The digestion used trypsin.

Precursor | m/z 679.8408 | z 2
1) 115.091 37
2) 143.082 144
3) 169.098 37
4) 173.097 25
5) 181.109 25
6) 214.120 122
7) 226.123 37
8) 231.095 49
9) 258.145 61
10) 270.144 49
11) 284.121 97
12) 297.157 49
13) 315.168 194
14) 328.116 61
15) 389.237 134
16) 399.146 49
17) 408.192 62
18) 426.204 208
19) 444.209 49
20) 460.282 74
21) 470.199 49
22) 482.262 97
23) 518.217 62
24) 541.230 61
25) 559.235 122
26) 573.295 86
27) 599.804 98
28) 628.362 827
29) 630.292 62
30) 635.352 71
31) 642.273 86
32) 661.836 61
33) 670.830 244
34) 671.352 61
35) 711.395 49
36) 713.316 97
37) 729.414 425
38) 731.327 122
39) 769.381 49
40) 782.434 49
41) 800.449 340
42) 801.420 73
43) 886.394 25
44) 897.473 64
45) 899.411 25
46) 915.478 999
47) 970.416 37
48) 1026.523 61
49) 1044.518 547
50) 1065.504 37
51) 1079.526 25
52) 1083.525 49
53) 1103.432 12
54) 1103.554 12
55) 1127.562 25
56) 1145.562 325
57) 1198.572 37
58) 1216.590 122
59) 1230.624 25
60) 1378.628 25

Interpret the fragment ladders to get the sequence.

The precursor has m/z 679.8408 and charge 2+, which gives a neutral mass of 1357.667 Da.

Beginning at water plus a proton (19.018), read the y ions from the C-terminus:
y? 389.237: +370.219 = an unresolved gap
y? 460.282: +71.045 = A
y? 628.362: +168.080 = a gap, perhaps A + P
y? 729.414: +101.052 = T
y? 800.449: +71.035 = A
y? 915.478: +115.029 = D
y? 1044.518: +129.040 = E
y? 1145.562: +101.044 = T
y? 1216.590: +71.028 = A
What is left from the last y ion to MH+: 142.08 = maybe A + A

b ladder as read from the N-terminus, with a proton (1.007) as the base:
b2 143.082: +142.075 = maybe A + A
b3 214.120: +71.038 = A
b4 315.168: +101.048 = T
b5 444.209: +129.041 = E
b6 559.235: +115.026 = D
b7 630.292: +71.057 = A
b8 731.327: +101.035 = T
b10 899.411: +168.084 = a gap, perhaps A + P
b12 1083.525: +184.114 = a gap, perhaps A + L/I
Subtract the last b ion from the whole peptide (MH+, less water): 257.14 = a gap, perhaps E + K, or R + T

Given the precursor mass, the b ion at 1083.525 and the y ion at 389.237 break bonds that are 113.08 apart: L/I

Sequence with mass gaps: {142.075}ATEDAT{168.084}AL{257.14}. L is written for L/I.

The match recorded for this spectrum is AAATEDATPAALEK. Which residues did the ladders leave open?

Gap 142.075 -> AA (142.074)
Gap 168.084 -> PA (168.090)
Gap 257.14 -> EK (257.138)
The peptide's calculated mass is 1357.673 Da.

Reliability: very strong, 99%
Interpreted peaks: 389.237 [y3] | 460.282 [y4] | 628.362 [y6] | 729.414 [y7] | 800.449 [y8] | 915.478 [y9] | 1044.518 [y10] | 1145.562 [y11] | 573.295 [y11++] | 1216.590 [y12] | 143.082 [b2] | 214.120 [b3] | 315.168 [b4] | 444.209 [b5] | 559.235 [b6] | 630.292 [b7] | 731.327 [b8] | 899.411 [b10] | 970.416 [b11] | 1083.525 [b12] | 258.145 [y2-H2O] | 711.395 [y7-H2O] | 782.434 [y8-H2O] | 897.473 [y9-H2O] | 1026.523 [y10-H2O] | 1127.562 [y11-H2O] | 1198.572 [y12-H2O] | 599.804 [y12-H2O++] | 297.157 [b4-H2O] | 426.204 [b5-H2O] | 541.230 [b6-H2O] | 713.316 [b8-H2O] | 1065.504 [b12-H2O] | 115.091 [a2] | 670.830 [p-H2O++] | 671.352 [p-NH3++] | 169.098 [int PA] | 231.095 [int TE] | 270.144 [int ATP] | 482.262 [int PAALE]